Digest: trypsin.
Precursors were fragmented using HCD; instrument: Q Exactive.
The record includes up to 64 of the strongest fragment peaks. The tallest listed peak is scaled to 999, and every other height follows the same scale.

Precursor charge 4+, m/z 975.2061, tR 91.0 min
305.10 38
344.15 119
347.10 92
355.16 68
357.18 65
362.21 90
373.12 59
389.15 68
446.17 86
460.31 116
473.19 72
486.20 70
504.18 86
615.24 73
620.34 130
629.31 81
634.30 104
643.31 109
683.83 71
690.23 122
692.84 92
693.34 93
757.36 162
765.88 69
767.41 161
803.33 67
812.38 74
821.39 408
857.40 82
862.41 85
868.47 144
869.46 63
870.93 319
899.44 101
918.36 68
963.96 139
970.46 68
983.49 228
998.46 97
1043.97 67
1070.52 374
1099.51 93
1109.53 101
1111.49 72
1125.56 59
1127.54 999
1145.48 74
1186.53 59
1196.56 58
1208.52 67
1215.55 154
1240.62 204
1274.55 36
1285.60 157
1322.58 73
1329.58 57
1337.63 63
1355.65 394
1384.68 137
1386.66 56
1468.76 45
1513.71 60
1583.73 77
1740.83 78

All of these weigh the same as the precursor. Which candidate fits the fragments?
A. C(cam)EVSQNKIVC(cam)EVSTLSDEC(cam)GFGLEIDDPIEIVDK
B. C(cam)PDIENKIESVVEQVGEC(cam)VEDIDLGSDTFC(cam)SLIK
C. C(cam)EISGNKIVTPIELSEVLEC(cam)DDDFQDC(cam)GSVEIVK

Choice B (C(cam)PDIENKIESVVEQVGEC(cam)VEDIDLGSDTFC(cam)SLIK).

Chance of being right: 0.99
Ion assignments:
460.31: y4
620.34: y5
767.41: y6
868.47: y7
983.49: y8
1070.52: y9
1127.54: y10
1240.62: y11
1355.65: y12
373.12: b3
486.20: b4
615.24: b5
970.46: b8
1099.51: b9
1186.53: b10
1285.60: b11
643.31: b11++
1384.68: b12
692.84: b12++
1513.71: b13
757.36: b13++
821.39: b14++
1740.83: b15
870.93: b15++
899.44: b16++
963.96: b17++
1043.97: b18++
1215.55: b21++
1329.58: b23++
1109.53: y10-H2O
1337.63: y12-H2O
634.30: b11-H2O++
683.83: b12-H2O++
812.38: b14-H2O++
862.41: b15-NH3++
344.15: int. VED
347.10: int. GEC(cam)
357.18: int. IEN
389.15: int. EC(cam)V
446.17: int. VGEC(cam)
473.19: int. EDID
504.18: int. C(cam)VED
693.34: b12++ M+1